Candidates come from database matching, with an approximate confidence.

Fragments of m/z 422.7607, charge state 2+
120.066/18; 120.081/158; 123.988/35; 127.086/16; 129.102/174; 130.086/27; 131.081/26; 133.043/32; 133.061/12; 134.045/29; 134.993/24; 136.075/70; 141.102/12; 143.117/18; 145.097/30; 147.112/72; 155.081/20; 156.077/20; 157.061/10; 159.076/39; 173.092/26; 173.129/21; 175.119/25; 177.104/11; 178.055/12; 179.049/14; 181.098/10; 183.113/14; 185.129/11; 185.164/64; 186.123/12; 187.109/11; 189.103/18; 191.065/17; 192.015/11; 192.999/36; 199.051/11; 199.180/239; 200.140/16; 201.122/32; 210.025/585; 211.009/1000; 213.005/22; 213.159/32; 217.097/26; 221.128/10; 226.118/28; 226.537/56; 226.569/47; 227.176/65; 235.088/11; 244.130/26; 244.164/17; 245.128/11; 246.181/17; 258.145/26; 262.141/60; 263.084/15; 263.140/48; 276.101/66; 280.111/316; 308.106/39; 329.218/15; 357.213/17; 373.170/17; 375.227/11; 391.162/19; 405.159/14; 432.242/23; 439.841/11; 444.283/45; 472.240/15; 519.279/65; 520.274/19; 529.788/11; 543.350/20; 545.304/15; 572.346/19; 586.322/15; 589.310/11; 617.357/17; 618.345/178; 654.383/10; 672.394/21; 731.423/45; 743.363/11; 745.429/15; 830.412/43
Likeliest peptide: IIVSGIDK
ID confidence: 99%
Alternative assignments: -
Mods: none
Calculated monoisotopic mass: 843.5066 Da
Explained intensity: 21%
Source protein: Large ribosomal subunit protein uL6 (rplF, H9UD82)
Position in protein: 138-145
Precursor neutral mass: 843.507 Da
Order taken from the database: none
Annotated peaks:
y1+ 147.112
y2+ 262.141
y3+ 375.227
y4+ 432.242
y5+ 519.279
y6+ 618.345
y7+ 731.423
b2+ 227.176
y1-H2O+ 129.102
y1-NH3+ 130.086
y2-H2O+ 244.130
y3-H2O+ 357.213
a2+ 199.180

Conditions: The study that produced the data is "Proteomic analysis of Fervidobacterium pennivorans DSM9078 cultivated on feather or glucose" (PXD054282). Species sampled: Fervidobacterium pennivorans DSM 9078. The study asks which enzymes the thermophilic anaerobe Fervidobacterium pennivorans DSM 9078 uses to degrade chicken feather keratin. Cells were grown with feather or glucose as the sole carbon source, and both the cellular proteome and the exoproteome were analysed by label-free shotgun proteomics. The sample: strain: DSM 9078; genome: CP003260. The sample was digested using trypsin. Instrument = Orbitrap Exploris 480.